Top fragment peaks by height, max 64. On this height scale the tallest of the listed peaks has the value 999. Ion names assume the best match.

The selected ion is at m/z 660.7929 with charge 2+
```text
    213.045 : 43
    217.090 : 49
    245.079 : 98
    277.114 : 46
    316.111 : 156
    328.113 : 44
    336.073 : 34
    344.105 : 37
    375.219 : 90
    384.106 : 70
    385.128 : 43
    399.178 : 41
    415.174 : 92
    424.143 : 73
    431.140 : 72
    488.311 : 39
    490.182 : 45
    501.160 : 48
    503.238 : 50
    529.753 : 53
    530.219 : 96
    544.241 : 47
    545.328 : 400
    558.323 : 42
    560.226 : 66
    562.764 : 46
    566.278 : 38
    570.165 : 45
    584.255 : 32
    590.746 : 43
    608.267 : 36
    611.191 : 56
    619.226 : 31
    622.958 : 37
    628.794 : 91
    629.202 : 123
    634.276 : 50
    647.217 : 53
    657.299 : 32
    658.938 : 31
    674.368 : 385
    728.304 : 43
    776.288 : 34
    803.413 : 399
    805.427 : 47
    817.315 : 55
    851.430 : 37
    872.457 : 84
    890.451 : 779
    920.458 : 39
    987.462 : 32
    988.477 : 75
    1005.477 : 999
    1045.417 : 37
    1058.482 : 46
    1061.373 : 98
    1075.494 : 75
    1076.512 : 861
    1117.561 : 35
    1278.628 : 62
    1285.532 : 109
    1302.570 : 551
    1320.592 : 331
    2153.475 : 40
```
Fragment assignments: 375.219 y3 +DLK | 488.311 y4 +L | 545.328 y5 +G | 674.368 y6 +E | 803.413 y7 +E | 890.451 y8 +S | 1005.477 y9 +D | 503.238 y9 2+ | 1076.512 y10 +A | 245.079 b2 +DE | 316.111 b3 +A | 431.140 b4 +D | 647.217 b6 +SE | 1061.373 b10 | 987.462 y9-H2O | 1058.482 y10-H2O | 529.753 y10-H2O 2+ | 629.202 b6-H2O
ID: DEADSEEGLDLK (almost certain, 99%)
Molecular formula: C53H85N13O26 | Theoretical neutral mass: 1319.5729 Da | Error: -1.2 ppm | Intensity explained: 60% | Bond coverage: 9 of 11 | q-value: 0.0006 | Observed mass: 1319.571 Da | Cleavage: one end was not made by the enzyme | Residues whose order the peaks leave open: D1-E2, L11-K12

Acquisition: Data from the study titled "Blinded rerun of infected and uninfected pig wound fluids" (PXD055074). The sample originates from Sus scrofa domesticus. Experimental condition: material: wound fluid from dressing; time: 24 hours post infection (day 1); extract: endogenous peptides (30 kDa filtrate). The peptides result from digestion with trypsin. Measured on timsTOF HT.